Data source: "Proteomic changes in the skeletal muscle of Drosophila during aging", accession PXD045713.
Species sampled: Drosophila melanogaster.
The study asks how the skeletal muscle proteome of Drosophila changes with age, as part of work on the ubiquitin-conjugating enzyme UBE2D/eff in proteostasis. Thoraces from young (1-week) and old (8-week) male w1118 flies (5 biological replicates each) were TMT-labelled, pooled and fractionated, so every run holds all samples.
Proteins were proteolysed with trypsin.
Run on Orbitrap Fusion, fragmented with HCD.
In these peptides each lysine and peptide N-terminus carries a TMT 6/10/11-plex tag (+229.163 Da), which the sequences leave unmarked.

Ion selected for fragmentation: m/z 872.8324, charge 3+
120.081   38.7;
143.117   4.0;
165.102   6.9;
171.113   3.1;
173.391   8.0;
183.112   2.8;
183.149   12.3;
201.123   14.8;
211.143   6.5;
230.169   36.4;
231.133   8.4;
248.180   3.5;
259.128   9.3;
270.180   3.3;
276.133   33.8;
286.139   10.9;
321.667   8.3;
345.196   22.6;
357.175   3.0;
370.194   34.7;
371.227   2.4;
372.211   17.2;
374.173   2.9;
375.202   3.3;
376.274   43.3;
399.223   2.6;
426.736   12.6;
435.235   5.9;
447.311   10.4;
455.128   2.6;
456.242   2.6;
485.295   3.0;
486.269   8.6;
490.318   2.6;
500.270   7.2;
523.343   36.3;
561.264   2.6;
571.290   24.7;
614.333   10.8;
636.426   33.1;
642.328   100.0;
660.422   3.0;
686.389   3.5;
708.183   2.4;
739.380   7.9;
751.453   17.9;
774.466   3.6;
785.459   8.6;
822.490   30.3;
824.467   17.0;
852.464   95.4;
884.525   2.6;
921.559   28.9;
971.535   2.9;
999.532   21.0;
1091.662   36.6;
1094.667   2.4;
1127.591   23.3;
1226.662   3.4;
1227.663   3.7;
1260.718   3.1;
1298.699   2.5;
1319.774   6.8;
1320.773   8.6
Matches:
1. DPEAPIFQVADIGIVADLFK [90%]
PTMs: only the fixed ones
Protein: LD07532p (wal, Q7KLW5)
Neutral mass: 2615.475 Da
Annotated peaks: 642.328 [b(4)] | 852.464 [b(6)] | 376.274 [y(1)] | 120.081 [F immonium] | 1091.662 [y(8)] | 230.169 [whole tag] | 523.343 [y(2)] | 276.133 [int(FQ)] | 636.426 [y(3)] | 822.490 [y(5)] | 921.559 [y(6)] | 571.290 [b(3)] | 1127.591 [b(8)] | 345.196 [b(1)] | 999.532 [b(7)] | 751.453 [y(4)] | 824.467 [a(6)] | 183.149 [int(PI-CO)] | 286.139 [int(VAD)] | 614.333 [a(4)] | 486.269 [int(PIFQ)] | 1320.773 [y(10) iso1] | 739.380 [b(5)] | 1319.774 [y(10)] | 211.143 [int(PI)] | 143.117 [int(VA-CO)] | 1227.663 [b(9) iso1] | 1226.662 [b(9)] | 375.202 [int(FQV)] | 270.180 [int(GIV)] | 171.113 [int(VA)] | 357.175 [int(ADIG)] | 971.535 [a(7)] | 399.223 [int(VADI)]